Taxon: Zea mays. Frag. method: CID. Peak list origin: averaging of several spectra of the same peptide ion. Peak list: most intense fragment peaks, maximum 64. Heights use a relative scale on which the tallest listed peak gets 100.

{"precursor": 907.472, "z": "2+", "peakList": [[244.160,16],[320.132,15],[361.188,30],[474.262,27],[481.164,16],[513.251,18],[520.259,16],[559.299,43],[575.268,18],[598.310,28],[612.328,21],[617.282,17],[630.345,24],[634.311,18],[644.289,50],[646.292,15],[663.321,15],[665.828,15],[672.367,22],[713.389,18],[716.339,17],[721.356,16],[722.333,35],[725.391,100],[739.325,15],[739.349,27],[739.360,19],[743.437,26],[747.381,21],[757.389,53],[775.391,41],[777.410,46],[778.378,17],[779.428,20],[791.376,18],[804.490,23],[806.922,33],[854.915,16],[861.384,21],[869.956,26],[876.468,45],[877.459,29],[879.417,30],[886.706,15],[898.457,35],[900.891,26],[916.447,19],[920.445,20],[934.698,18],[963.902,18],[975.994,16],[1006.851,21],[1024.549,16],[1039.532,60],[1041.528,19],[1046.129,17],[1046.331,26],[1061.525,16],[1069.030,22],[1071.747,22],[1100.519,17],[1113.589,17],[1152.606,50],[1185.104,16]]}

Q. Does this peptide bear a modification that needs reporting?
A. Nope.

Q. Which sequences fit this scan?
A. GGSYPTVLYVFASDLPK
Reliability: secure, 99%
Alternative assignments: none

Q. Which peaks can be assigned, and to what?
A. {"244.16": "y2", "520.26": "y9 2+", "559.30": "y5", "612.33": "y6-H2O", "630.35": "y6", "644.29": "b7-H2O", "725.39": "y13 2+", "747.38": "a8", "757.39": "b8-H2O", "775.39": "b8", "777.41": "y7", "806.92": "y14 2+", "869.96": "y16-H2O 2+", "876.47": "y8", "877.46": "y8 M+1", "898.46": "prec-H2O 2+", "920.45": "b9-H2O", "1039.53": "y9", "1152.61": "y10"}

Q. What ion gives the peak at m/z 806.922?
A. m/z 806.922 corresponds to y14 2+, i.e. the last 14 residues (YPTVLYVFASDLPK), charge 2+.

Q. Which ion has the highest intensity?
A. m/z 725.391 is y13 2+: the last 13 residues (PTVLYVFASDLPK), charge 2+.